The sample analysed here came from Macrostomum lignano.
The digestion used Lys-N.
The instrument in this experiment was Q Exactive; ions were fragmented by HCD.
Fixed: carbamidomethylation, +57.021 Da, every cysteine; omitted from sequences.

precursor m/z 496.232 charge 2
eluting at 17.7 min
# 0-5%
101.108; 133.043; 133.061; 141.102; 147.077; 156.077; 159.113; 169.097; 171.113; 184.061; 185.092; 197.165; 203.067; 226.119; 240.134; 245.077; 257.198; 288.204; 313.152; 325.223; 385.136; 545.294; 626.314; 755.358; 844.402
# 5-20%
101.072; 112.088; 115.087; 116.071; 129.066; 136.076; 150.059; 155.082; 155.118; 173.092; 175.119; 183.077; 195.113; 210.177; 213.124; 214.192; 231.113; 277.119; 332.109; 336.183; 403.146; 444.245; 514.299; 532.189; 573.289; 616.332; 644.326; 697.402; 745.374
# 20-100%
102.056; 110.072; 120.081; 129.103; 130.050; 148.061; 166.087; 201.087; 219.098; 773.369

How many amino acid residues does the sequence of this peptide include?
9 amino acid residues.

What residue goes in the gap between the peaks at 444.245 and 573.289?
Measured gap 129.044 versus residue mass 129.043: a match to glutamate (E).

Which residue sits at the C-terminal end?
Glutamate, i.e. E.

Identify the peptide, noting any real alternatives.
KISDEAEAE, probability 99%

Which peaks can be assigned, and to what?
| m/z | ion |
|---|---|
| 148.061 | y1 |
| 102.056 | immonium E |
| 219.098 | y2 |
| 130.050 | y1-H2O |
| 773.369 | b7 |
| 201.087 | y2-H2O |
| 644.326 | b6 |
| 573.289 | b5 |
| 403.146 | internal-SDEA |
| 745.374 | a7 |
| 616.332 | a6 |
| 332.109 | internal-SDE |
| 444.245 | b4 |
| 214.192 | a2 |
| 844.402 | b8 |
| 755.358 | b7-H2O |
| 626.314 | b6-H2O |
| 101.108 | a1 |
| 545.294 | a5 |

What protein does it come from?
Major vault protein (A0A1I8HNY0), residues 718 to 726; number of other genes with the same peptide: 3.

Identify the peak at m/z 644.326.
It is b6 at m/z 644.326: the first 6 residues (KISDEA), charge 1+.

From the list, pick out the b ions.
b4, b5, b6, b7 and b8.

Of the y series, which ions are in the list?
y1 and y2.